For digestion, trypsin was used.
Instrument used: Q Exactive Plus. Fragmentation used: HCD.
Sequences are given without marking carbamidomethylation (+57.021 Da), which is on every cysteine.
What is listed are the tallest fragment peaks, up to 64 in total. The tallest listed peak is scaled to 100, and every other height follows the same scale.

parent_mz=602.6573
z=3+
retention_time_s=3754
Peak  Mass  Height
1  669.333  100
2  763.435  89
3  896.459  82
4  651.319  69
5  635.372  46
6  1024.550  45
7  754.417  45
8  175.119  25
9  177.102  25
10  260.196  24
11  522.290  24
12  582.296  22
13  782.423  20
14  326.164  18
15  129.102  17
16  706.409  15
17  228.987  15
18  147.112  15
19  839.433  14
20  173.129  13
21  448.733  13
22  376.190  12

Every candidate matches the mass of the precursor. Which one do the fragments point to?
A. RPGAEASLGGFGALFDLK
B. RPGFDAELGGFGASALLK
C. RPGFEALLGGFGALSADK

A.

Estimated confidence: almost certain
Assignments:
m/z 147.112: y(1)
m/z 260.196: y(2)
m/z 522.290: y(4)
m/z 635.372: y(5)
m/z 706.409: y(6)
m/z 763.435: y(7)
m/z 1024.550: y(10)
m/z 582.296: b(6)
m/z 669.333: b(7)
m/z 782.423: b(8)
m/z 839.433: b(9)
m/z 896.459: b(10)
m/z 448.733: b(10)^2
m/z 129.102: y(1)-H2O
m/z 651.319: b(7)-H2O
m/z 326.164: b(7)-H2O^2
m/z 754.417: a(8)